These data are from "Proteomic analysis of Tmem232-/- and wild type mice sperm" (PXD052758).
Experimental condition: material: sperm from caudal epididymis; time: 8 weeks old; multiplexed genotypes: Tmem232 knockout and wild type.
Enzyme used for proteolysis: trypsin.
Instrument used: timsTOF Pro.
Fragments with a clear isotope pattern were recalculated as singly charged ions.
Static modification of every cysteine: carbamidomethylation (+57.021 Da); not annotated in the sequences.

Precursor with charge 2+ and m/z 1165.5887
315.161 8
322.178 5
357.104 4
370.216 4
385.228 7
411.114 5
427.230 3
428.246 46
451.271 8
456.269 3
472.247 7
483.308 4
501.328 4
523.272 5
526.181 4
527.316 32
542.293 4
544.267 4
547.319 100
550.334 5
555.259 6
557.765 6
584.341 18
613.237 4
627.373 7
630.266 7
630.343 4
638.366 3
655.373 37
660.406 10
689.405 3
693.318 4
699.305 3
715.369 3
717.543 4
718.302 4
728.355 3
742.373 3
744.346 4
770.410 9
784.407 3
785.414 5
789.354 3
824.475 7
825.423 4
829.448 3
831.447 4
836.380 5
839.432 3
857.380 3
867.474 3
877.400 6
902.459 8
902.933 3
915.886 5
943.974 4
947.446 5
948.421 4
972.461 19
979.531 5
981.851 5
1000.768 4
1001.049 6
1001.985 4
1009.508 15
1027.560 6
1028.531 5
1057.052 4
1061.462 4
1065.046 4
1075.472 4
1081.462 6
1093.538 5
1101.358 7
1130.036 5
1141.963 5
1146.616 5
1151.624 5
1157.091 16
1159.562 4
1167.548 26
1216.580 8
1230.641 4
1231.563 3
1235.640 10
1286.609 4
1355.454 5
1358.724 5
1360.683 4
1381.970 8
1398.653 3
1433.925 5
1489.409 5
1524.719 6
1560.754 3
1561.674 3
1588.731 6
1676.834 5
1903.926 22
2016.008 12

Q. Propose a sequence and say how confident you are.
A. SNIIVGADSDPFSGFYLPGFVK
Confidence: 99%
Alternatives: none in contention

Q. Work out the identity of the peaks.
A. b3 = 315.161, b4 = 428.246, b5 = 527.316, y5 = 547.319, b6 = 584.341, b7 = 655.373, y6 = 660.406, y13-H2O^2+ = 728.355, b8 = 770.410, b9-H2O = 839.432, b10 = 972.461, y9 = 1027.560, y20^2+ = 1065.046, p-NH3^2+ = 1157.091, b12 = 1216.580, b13-NH3 = 1286.609, y12 = 1358.724, y14 = 1560.754, y19 = 2016.008

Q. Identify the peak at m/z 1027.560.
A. m/z 1027.560, ion y9, the last 9 residues (GFYLPGFVK), charge 1+.

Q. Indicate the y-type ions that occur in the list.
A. y5, y6, y9, y12, y14, y19 and y20.